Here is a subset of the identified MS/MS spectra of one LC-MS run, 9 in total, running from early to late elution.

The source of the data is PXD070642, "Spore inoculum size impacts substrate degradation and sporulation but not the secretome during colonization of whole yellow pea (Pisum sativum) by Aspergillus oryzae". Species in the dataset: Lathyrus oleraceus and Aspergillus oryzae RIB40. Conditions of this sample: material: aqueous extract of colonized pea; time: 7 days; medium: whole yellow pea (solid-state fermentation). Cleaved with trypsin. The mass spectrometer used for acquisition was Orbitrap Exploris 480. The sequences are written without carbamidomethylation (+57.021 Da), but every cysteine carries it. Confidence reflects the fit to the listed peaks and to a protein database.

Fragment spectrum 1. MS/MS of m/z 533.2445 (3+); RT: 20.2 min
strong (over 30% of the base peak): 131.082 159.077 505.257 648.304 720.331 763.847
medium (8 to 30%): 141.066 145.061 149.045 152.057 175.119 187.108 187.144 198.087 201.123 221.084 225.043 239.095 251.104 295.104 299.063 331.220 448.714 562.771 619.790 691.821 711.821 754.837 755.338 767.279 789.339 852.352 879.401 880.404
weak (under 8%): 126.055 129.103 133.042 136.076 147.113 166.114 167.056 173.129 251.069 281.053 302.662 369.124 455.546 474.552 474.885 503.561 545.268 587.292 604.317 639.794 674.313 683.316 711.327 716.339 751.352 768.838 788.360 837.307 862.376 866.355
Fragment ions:
175.12  y1 +R
331.22  y2 +R
166.11  y2++
604.32  y5 +GTD
302.66  y5++
448.71  y7++ +YE
505.26  y8++ +I
562.77  y9++ +D
619.79  y10++ +N
648.30  y11++ +G
691.82  y12++ +S
720.33  y13++ +G
763.85  y14++ +S
159.08  b2 +AS
587.29  y5-NH3
716.34  y6-NH3
879.40  y7-NH3
639.79  y11-NH3++
711.33  y13-H2O++
711.82  y13-NH3++
754.84  y14-H2O++
755.34  y14-NH3++
141.07  b2-H2O
198.09  b3-H2O
131.08  a2
145.06  int SG
136.08  imm Y
Interpretation: ASGSGNDIYEGTDRR
Probability correct: 99%
Other candidates: none in contention
PTMs: none; Calculated monoisotopic mass: 1596.7128 Da; Precursor mass error: -0.7 ppm; Explained intensity: 60%; From protein: Catalase-peroxidase (katG, Q2TW34); Position in protein: 680-694; Measured neutral mass: 1596.712 Da

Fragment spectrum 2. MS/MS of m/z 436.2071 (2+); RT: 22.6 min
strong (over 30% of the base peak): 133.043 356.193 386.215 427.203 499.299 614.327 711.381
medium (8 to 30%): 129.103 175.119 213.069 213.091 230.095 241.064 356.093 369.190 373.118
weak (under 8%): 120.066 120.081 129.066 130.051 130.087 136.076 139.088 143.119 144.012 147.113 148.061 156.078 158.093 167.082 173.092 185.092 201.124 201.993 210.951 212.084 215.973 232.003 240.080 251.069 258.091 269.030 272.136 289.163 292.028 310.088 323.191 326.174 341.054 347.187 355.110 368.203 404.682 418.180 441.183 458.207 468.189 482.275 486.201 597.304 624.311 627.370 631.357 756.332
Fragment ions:
175.12  y1 +R
289.16  y2 +N
386.22  y3 +P
499.30  y4 +I
614.33  y5 +D
711.38  y6 +P
356.19  y6++
258.09  b2 +CP
373.12  b3 +D
486.20  b4 +I
158.09  y1-NH3
272.14  y2-NH3
368.20  y3-H2O
369.19  y3-NH3
482.28  y4-NH3
597.30  y5-NH3
347.19  y6-H2O++
240.08  b2-H2O
355.11  b3-H2O
468.19  b4-H2O
133.04  a1
230.10  a2
458.21  a4
427.20  prec-H2O++
326.17  int PDI
Interpretation: CPDIPNR
Probability correct: 99%
Other candidates: none in contention
PTMs: only the fixed ones; Calculated monoisotopic mass: 870.4018 Da; Precursor mass error: -2.5 ppm; Explained intensity: 71%; From protein: DNA, SC005 (AO090005000231, Q2USZ4); Position in protein: 27-33; Measured neutral mass: 870.400 Da

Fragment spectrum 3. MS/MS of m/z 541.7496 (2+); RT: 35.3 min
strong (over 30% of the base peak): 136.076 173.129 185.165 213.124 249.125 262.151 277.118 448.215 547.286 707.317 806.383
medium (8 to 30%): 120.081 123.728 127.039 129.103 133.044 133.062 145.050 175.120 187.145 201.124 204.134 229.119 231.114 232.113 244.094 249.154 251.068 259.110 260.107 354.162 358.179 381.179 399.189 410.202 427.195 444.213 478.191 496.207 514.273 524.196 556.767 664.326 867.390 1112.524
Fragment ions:
175.12  y1 +R
262.15  y2 +S
448.22  y4 +AD
547.29  y5 +V
707.32  y6 +C
354.16  y6++
806.38  y7 +V
277.12  b2 +EF
259.11  b2-H2O
358.18  b3-H2O
249.13  a2
232.11  int VC-CO
260.11  int VC
120.08  imm F
133.04  imm C(cam)
Interpretation: EFVCVADSR
Probability correct: 99%
Other candidates: none in contention
PTMs: only the fixed ones; Calculated monoisotopic mass: 1081.4862 Da; Precursor mass error: -1.5 ppm; Explained intensity: 48%; From protein: Ribose-5-phosphate isomerase (AO090023000209, Q2UI33); Position in protein: 121-129; Measured neutral mass: 1081.485 Da

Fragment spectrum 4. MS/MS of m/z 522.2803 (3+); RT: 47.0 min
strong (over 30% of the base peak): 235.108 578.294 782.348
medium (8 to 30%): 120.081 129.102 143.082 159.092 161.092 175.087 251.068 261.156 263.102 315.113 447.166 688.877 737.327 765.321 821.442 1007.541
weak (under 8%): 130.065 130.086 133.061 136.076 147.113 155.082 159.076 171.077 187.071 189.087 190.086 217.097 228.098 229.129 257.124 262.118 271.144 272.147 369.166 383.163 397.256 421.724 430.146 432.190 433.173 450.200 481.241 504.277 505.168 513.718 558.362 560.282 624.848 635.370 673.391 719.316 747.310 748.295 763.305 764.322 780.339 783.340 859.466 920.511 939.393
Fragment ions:
147.11  y1 +K
397.26  y3 +HL
821.44  y6 +WTH
920.51  y7 +V
1007.54  y8 +S
504.28  y8++
624.85  y11++ +GAL
688.88  y13++ +GA
189.09  b2 +ST
129.10  y1-H2O
130.09  y1-NH3
171.08  b2-H2O
228.10  b3-H2O
161.09  a2
159.09  imm W
Interpretation: STGAGALSVWTHHLK
Probability correct: 99%
Other candidates: none in contention
PTMs: none; Calculated monoisotopic mass: 1563.8158 Da; Precursor mass error: +2.1 ppm; Explained intensity: 17%; From protein: DNA, SC005 (AO090005000347, Q2USP5); Position in protein: 161-175; Measured neutral mass: 1563.819 Da

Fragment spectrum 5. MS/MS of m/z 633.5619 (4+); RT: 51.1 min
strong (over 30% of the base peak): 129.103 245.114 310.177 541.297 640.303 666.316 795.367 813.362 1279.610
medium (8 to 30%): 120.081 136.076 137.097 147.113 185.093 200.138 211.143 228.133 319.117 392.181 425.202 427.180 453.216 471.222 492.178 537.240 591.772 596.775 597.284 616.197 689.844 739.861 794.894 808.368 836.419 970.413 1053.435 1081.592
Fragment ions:
147.11  y1 +K
310.18  y2 +Y
425.20  y3 +D
597.28  y5 +TA
591.77  y10++
1279.61  y11 +P
640.30  y11++
689.84  y12++ +V
813.36  b7
129.10  y1-H2O
794.89  y14-NH3++
185.09  b3-H2O++
666.32  b6-H2O
795.37  b7-H2O
200.14  int QV-CO
228.13  int QV
427.18  int PEAE
120.08  imm F
136.08  imm Y
Interpretation: EEKPEAEIQVVPHDSFVTADYK
Probability correct: 90%
Other candidates: none in contention
PTMs: none; Calculated monoisotopic mass: 2530.2227 Da; Precursor mass error: -1.7 ppm; Explained intensity: 63%; From protein: Uncharacterized protein (KIW84_056032, A0A9D4X1Z9); Position in protein: 89-110; Measured neutral mass: 2530.218 Da

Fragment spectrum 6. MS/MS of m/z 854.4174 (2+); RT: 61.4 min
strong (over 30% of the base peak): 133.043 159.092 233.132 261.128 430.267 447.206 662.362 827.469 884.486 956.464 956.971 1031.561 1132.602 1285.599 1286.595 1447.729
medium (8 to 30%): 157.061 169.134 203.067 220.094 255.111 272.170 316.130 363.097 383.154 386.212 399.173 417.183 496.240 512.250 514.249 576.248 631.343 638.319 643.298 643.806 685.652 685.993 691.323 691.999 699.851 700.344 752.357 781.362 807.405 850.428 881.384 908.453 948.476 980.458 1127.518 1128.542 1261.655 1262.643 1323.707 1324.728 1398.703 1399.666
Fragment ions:
430.27  y4
631.34  y6 +SN
827.47  y8 +PV
884.49  y9 +G
1031.56  y10 +F
1132.60  y11 +T
1261.66  y12 +E
1447.73  y13 +W
261.13  b2 +M(ox)I
447.21  b3 +W
576.25  b4 +E
881.38  b7 +TFG
512.25  b4-CH4SO
233.13  a2
159.09  imm W
Interpretation: M(ox)IWETFGPVSNPSVK
Probability correct: 90%
Other candidates: none in contention
PTMs: oxidation on M1; Calculated monoisotopic mass: 1706.8338 Da; Precursor mass error: -7.9 ppm; Explained intensity: 39%; From protein: chitinase (AO090020000231, Q2U4R7); Position in protein: 136-150; Measured neutral mass: 1706.820 Da

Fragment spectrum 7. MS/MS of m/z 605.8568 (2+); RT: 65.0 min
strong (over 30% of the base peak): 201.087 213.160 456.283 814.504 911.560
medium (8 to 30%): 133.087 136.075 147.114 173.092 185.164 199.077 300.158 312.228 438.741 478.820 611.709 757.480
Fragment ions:
147.11  y1 +K
757.48  y7
814.50  y8 +G
911.56  y9 +P
456.28  y9++
201.09  b2 +AE
300.16  b3 +V
173.09  a2
Interpretation: AEVPGLIALAEK
Probability correct: 90%
Other candidates: none in contention
PTMs: none; Calculated monoisotopic mass: 1209.6969 Da; Precursor mass error: +1.8 ppm; Explained intensity: 71%; From protein: Probable alpha-galactosidase C (aglC, Q2TW69); Position in protein: 641-652; Measured neutral mass: 1209.699 Da

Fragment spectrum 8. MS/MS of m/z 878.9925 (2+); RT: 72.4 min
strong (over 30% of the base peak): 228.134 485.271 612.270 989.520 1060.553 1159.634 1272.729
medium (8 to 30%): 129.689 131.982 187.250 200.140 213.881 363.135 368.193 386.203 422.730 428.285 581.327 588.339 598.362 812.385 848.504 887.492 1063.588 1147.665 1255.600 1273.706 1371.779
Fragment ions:
588.34  y5
989.52  y10
1060.55  y11 +A
1159.63  y12 +V
1272.73  y13 +L
1371.78  y14 +V
228.13  b2 +NL
386.20  b4 +SA
485.27  b5 +V
598.36  b6 +L
368.19  b4-H2O
581.33  b6-NH3
200.14  a2
Interpretation: NLSAVLVAGGSSLQDVVK
Probability correct: 90%
Other candidates: none in contention
PTMs: none; Calculated monoisotopic mass: 1755.9731 Da; Precursor mass error: -1.5 ppm; Explained intensity: 64%; From protein: DNA, SC206 (AO090206000110, Q2PIQ5); Position in protein: 61-78; Measured neutral mass: 1755.970 Da

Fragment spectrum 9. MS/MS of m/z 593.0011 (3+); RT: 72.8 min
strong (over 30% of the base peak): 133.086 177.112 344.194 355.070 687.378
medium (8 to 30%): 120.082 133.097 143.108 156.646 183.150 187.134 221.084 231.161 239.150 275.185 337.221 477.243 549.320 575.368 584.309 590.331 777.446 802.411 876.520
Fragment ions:
477.24  y4
590.33  y5 +L
687.38  y6 +P
344.19  y6++
802.41  y7 +D
549.32  b5
876.52  b8 +ITL
Interpretation: GIHQLITLVDPLSQSR
Probability correct: 90%
Other candidates: none in contention
PTMs: none; Calculated monoisotopic mass: 1775.9894 Da; Precursor mass error: -4.4 ppm; Explained intensity: 28%; From protein: DNA, SC113 (AO090120000058, Q2U6X3); Position in protein: 402-417; Measured neutral mass: 1775.981 Da